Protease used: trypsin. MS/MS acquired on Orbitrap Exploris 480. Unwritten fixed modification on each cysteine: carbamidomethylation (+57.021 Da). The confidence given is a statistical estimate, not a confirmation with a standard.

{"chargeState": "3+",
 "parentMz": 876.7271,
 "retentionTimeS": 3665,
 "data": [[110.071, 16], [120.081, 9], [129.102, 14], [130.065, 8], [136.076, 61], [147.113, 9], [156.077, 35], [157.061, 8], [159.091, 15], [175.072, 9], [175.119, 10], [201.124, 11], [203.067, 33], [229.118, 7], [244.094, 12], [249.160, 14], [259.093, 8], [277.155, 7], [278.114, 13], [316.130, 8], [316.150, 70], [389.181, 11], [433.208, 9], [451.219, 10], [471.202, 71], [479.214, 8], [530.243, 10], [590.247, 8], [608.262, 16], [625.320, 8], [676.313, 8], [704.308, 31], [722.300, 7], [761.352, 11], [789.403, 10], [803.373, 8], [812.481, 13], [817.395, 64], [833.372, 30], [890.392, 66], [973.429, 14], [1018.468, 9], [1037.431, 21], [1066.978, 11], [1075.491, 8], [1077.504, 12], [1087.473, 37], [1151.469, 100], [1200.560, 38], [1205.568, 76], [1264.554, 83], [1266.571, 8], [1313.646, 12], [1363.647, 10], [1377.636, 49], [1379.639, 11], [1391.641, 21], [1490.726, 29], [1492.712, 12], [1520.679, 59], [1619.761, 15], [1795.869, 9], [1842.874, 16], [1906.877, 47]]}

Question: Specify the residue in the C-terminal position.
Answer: The residue is histidine (H).

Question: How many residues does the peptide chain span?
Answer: The peptide is 23 residues long.

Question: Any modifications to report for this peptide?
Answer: The answer is yes: oxidation on M15.

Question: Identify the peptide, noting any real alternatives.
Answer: SDLYNEGTEELLLNM[+15.9949]GPQHPSMH, almost certain

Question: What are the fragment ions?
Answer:
imm(H): 110.071
imm(Y): 136.076
y1: 156.077
a2: 175.072
int. DL-28: 201.124
b2: 203.067
int. DL: 229.118
int. NE: 244.094
int. LY-28: 249.160
int. EE: 259.093
int. LY: 277.155
int. YN: 278.114
int. PSM: 316.130
b3: 316.150
a4: 451.219
y4: 471.202
b4: 479.214
y5-18: 590.247
y5: 608.262
b6: 722.300
y7: 833.372
y8: 890.392
y9-64: 973.429
y18^2: 1018.468
y9: 1037.431
y19-17^2: 1066.978
y19^2: 1075.491
y10-64: 1087.473
y10: 1151.469
y11-64: 1200.560
y11: 1264.554
y12-64: 1313.646
y12: 1377.636
y13: 1490.726
y14: 1619.761
y17-64: 1842.874
y17: 1906.877

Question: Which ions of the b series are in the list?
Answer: b2, b3, b4 and b6.

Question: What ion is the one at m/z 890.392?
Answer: m/z 890.392 is labelled y8, which refers to the last 8 residues (GPQHPSMH), charge 1+.